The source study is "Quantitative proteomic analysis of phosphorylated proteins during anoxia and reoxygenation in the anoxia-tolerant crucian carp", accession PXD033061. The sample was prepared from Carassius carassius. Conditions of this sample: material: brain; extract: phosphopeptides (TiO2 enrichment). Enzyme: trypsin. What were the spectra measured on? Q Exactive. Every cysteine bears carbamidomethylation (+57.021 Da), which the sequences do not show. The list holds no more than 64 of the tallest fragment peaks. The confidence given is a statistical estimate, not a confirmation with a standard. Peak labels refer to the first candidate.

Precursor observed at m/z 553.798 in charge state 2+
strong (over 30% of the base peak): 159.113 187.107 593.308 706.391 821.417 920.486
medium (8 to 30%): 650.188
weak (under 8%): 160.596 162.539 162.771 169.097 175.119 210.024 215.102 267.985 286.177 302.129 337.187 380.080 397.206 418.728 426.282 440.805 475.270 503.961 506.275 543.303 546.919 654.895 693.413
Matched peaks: a2 (159.113), b2-18 (169.097), y1 (175.119), b2 (187.107), int. VD (215.102), b3 (286.177), y4 (506.275), y5 (593.308), y6 (706.391), y7 (821.417), y8 (920.486)
Likeliest peptide: SVVDLSTMVR
ID confidence: confident
Close rivals: none found
Mods: none; Formula: C46H83N13O16S; Monoisotopic mass: 1105.5801 Da; Precursor neutral mass: 1105.581 Da; Stretches of unproven order: S1-V2, T7-V9